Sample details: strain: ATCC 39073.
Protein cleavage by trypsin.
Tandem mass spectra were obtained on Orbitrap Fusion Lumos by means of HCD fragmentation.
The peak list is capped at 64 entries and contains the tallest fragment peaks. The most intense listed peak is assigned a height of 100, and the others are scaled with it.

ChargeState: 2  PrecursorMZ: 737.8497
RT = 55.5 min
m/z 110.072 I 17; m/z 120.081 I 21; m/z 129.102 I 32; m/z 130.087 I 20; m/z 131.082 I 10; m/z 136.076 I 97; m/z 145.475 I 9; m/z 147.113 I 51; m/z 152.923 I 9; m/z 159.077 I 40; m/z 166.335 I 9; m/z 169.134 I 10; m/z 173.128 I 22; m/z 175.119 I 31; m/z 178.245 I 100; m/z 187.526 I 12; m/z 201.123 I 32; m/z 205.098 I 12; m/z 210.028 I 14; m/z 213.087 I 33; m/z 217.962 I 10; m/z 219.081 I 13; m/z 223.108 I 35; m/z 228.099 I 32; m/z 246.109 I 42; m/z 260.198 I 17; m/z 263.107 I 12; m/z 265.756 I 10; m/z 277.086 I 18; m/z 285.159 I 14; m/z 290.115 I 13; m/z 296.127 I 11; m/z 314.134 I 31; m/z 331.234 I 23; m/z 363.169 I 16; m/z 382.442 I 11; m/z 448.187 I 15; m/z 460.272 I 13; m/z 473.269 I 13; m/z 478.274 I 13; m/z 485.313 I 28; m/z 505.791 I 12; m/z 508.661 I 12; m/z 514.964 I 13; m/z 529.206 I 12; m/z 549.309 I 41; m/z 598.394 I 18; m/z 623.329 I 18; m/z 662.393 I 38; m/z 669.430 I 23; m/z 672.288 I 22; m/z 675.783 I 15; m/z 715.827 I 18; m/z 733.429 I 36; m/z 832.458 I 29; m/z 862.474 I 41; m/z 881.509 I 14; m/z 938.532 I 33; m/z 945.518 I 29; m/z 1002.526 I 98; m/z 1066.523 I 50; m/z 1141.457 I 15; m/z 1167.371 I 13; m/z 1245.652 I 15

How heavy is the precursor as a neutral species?
First m/z − 1.00728, then × 2: 1473.685 Da.

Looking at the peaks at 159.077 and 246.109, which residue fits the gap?
With a residue mass of 87.032, serine (S) matches the gap of 87.032.

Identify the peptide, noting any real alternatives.
TGSYGM(ox)EALAM(ox)AIK
Probability: 99%

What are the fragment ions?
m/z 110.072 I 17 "?"; m/z 120.081 I 21 "?"; m/z 129.102 I 32 "y1-H2O"; m/z 130.087 I 20 "y1-NH3"; m/z 131.082 I 10 "a2"; m/z 136.076 I 97 "imm Y"; m/z 145.475 I 9 "?"; m/z 147.113 I 51 "y1"; m/z 152.923 I 9 "?"; m/z 159.077 I 40 "b2"; m/z 166.335 I 9 "?"; m/z 169.134 I 10 "?"; m/z 173.128 I 22 "?"; m/z 175.119 I 31 "?"; m/z 178.245 I 100 "?"; m/z 187.526 I 12 "?"; m/z 201.123 I 32 "?"; m/z 205.098 I 12 "?"; m/z 210.028 I 14 "?"; m/z 213.087 I 33 "?"; m/z 217.962 I 10 "?"; m/z 219.081 I 13 "?"; m/z 223.108 I 35 "?"; m/z 228.099 I 32 "b3-H2O"; m/z 246.109 I 42 "b3"; m/z 260.198 I 17 "y2"; m/z 263.107 I 12 "?"; m/z 265.756 I 10 "?"; m/z 277.086 I 18 "?"; m/z 285.159 I 14 "?"; m/z 290.115 I 13 "internal AM(ox)A"; m/z 296.127 I 11 "?"; m/z 314.134 I 31 "?"; m/z 331.234 I 23 "y3"; m/z 363.169 I 16 "?"; m/z 382.442 I 11 "?"; m/z 448.187 I 15 "b5-H2O"; m/z 460.272 I 13 "?"; m/z 473.269 I 13 "?"; m/z 478.274 I 13 "y4"; m/z 485.313 I 28 "y5-CH4SO"; m/z 505.791 I 12 "?"; m/z 508.661 I 12 "?"; m/z 514.964 I 13 "?"; m/z 529.206 I 12 "?"; m/z 549.309 I 41 "y5"; m/z 598.394 I 18 "y6-CH4SO"; m/z 623.329 I 18 "?"; m/z 662.393 I 38 "y6"; m/z 669.430 I 23 "y7-CH4SO"; m/z 672.288 I 22 "?"; m/z 675.783 I 15 "?"; m/z 715.827 I 18 "?"; m/z 733.429 I 36 "y7"; m/z 832.458 I 29 "?"; m/z 862.474 I 41 "y8"; m/z 881.509 I 14 "?"; m/z 938.532 I 33 "?"; m/z 945.518 I 29 "?"; m/z 1002.526 I 98 "y10-CH4SO"; m/z 1066.523 I 50 "y10"; m/z 1141.457 I 15 "?"; m/z 1167.371 I 13 "?"; m/z 1245.652 I 15 "?"

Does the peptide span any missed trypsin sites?
There are none.

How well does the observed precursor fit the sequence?
Expected m/z 737.8495; deviation +0.3 ppm.

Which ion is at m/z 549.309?
Peak at m/z 549.309, assigned y5: the last 5 residues (AMAIK), charge 1+.

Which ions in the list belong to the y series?
y1, y2, y3, y4, y5, y6, y7, y8 and y10.